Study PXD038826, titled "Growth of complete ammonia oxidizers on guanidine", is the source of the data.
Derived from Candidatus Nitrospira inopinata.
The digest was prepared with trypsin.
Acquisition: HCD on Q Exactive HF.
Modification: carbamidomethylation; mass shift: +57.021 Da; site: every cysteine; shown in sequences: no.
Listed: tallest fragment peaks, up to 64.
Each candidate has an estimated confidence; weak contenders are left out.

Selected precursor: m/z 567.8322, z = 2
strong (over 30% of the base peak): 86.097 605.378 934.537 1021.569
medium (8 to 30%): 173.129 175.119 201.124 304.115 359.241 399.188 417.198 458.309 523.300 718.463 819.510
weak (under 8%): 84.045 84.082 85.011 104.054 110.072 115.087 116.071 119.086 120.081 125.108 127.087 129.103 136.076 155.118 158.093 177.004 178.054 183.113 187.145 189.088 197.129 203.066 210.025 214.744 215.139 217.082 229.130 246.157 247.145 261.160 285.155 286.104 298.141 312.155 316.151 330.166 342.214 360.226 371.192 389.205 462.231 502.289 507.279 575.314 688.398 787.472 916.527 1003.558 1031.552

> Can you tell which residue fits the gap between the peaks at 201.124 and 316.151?
A difference of 115.027 is observed; it matches aspartate (D), residue mass 115.027.

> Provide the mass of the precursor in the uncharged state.
That works out to 1133.650 Da: (m/z − 1.00728) × 2.

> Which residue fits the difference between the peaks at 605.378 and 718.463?
Measured gap 113.085 versus residue mass 113.084: a match to leucine or isoleucine (L/I).

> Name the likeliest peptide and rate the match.
1. LSDTLFVLAR (99%)

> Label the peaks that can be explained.
175.119	y1
246.157	y2
359.241	y3
458.309	y4
605.378	y5
718.463	y6
819.510	y7
934.537	y8
1021.569	y9
201.124	b2
316.151	b3
417.198	b4
158.093	y1-NH3
229.130	y2-NH3
342.214	y3-NH3
916.527	y8-H2O
1003.558	y9-H2O
183.113	b2-H2O
298.141	b3-H2O
399.188	b4-H2O
173.129	a2
389.205	a4
187.145	int TL-CO
189.088	int DT-CO
197.129	int TL-H2O
203.066	int SD
215.139	int TL
217.082	int DT
247.145	int FV
261.160	int LF
286.104	int SDT-H2O
304.115	int SDT
312.155	int DTL-H2O
330.166	int DTL
360.226	int LFV
86.097	imm L/I
120.081	imm F

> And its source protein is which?
Corrinoid adenosyltransferase (yvqK, A0A0S4KST7), residues 172 to 181.

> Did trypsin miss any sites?
No site was missed.